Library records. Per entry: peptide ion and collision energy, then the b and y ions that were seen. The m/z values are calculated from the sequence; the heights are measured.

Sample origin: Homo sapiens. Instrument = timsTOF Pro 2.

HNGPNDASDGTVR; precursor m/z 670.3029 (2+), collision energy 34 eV
[252.109,999] = b2
[705.353,974] = y7
[934.422,721] = y9
[634.315,600] = y6
[1031.475,594] = y10
[1202.540,588] = y12
[432.257,563] = y4
[1088.497,550] = y11
[274.187,525] = y2
[547.283,373] = y5
[635.253,360] = b6
[520.226,329] = b5
[965.371,322] = b10
[820.380,303] = y8
[908.349,291] = b9
[1165.487,234] = b12
[706.290,126] = b7

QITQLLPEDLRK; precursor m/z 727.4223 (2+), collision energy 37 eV
[242.150,999] = b2
[416.298,732] = y3
[343.198,604] = b3
[757.420,604] = y6
[471.256,471] = b4
[870.504,452] = y7
[1212.695,375] = y10
[697.424,344] = b6
[584.340,318] = b5
[1111.647,223] = y9
[983.588,134] = y8

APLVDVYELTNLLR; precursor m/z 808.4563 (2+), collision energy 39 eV
[1235.663,999] = y10
[595.345,748] = b6
[616.378,515] = y5
[496.277,421] = b5
[887.451,421] = b8
[729.462,408] = y6
[1000.535,276] = b9
[381.250,232] = b4
[758.408,226] = b7
[282.181,207] = b3
[1120.636,201] = y9
[515.330,182] = y4
[1328.710,163] = b12
[858.504,145] = y7
[1334.731,138] = y11
[1021.568,119] = y8
[1447.816,63] = y12

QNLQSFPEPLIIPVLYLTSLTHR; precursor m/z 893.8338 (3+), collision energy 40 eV
[552.314,999] = y9^2+
[413.226,728] = y3
[1299.742,642] = y11
[356.193,621] = b3
[650.375,606] = y11^2+
[613.342,521] = y5
[706.917,521] = y12^2+
[1162.654,514] = y20^2+
[981.575,500] = y17^2+
[868.527,485] = y15^2+
[718.352,450] = b6
[312.178,442] = y2
[1055.109,435] = y18^2+
[1098.625,428] = y19^2+
[1103.621,357] = y9
[484.251,350] = b4
[827.473,350] = y7
[714.389,335] = y6
[1380.752,328] = b12
[944.447,307] = b8
[1219.196,285] = y21^2+
[526.310,278] = y4
[990.537,278] = y8
[1267.668,278] = b11
[1154.584,271] = b10
[1202.689,271] = y10
[571.283,228] = b5
[1412.826,164] = y12

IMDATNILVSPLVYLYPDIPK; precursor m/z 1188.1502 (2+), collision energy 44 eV
[1058.555,999] = b10
[532.244,789] = b5
[244.166,709] = y2
[1107.609,709] = y9
[472.277,649] = y4
[759.371,559] = b7
[569.329,549] = y5
[646.286,519] = b6
[1268.692,509] = b12
[1220.693,470] = y10
[1317.745,470] = y11
[845.477,440] = y7
[971.523,410] = b9
[732.393,390] = y6
[872.455,370] = b8
[1404.777,270] = y12
[357.250,220] = y3
[1503.846,110] = y13
[1643.908,90] = b15

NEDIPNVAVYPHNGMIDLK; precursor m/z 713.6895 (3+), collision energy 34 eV
[359.120,999] = b3
[834.432,509] = y15^2+
[1024.524,428] = y9
[790.413,222] = y7
[890.974,215] = y16^2+
[643.832,157] = y11^2+
[594.298,156] = y10^2+
[244.093,147] = b2
[948.488,140] = y17^2+
[375.224,138] = y3
[785.906,132] = y14^2+
[569.257,125] = b5
[1187.588,120] = y10
[683.299,115] = b6
[464.239,114] = y8^2+
[260.197,110] = y2
[619.348,107] = y5
[996.978,107] = b18^2+
[472.204,96] = b4
[1013.009,95] = y18^2+
[512.766,92] = y9^2+
[676.370,90] = y6
[1115.537,86] = b10
[728.884,85] = y13^2+
[679.350,79] = y12^2+
[1357.693,76] = y12
[1570.805,74] = y14
[1286.656,72] = y11
[882.922,71] = b16^2+
[952.473,68] = b9
[853.405,67] = b8
[732.349,61] = b13^2+
[940.436,57] = b17^2+
[488.308,44] = y4
[782.368,36] = b7
[1456.762,33] = y13
[927.472,31] = y8

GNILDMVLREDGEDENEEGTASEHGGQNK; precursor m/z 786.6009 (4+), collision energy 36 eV
[729.316,999] = y14^2+
[514.741,947] = y10^2+
[285.156,916] = b3
[944.383,905] = y18^2+
[927.428,874] = y9
[851.351,843] = y16^2+
[543.252,822] = y11^2+
[1373.578,718] = y25^2+
[1256.630,666] = b11
[672.295,656] = y13^2+
[640.316,614] = y6
[503.257,583] = y5
[1028.476,583] = y10
[1085.497,541] = y11
[644.307,531] = b6
[769.359,479] = y7
[607.773,468] = y12^2+
[1066.418,458] = y20^2+
[1214.540,448] = y12
[1058.460,437] = b19^2+
[1313.652,437] = b12
[856.391,406] = y8
[856.460,187] = b8

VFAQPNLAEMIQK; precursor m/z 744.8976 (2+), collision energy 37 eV
[1043.555,999] = y9
[1242.651,890] = y11
[657.336,373] = b6
[247.144,356] = b2
[318.181,356] = b3
[719.376,350] = y6
[388.255,316] = y3
[1171.614,304] = y10
[648.339,299] = y5
[519.296,247] = y4
[770.420,212] = b7
[832.460,207] = y7
[446.240,132] = b4
[970.499,132] = b9
[946.503,126] = y8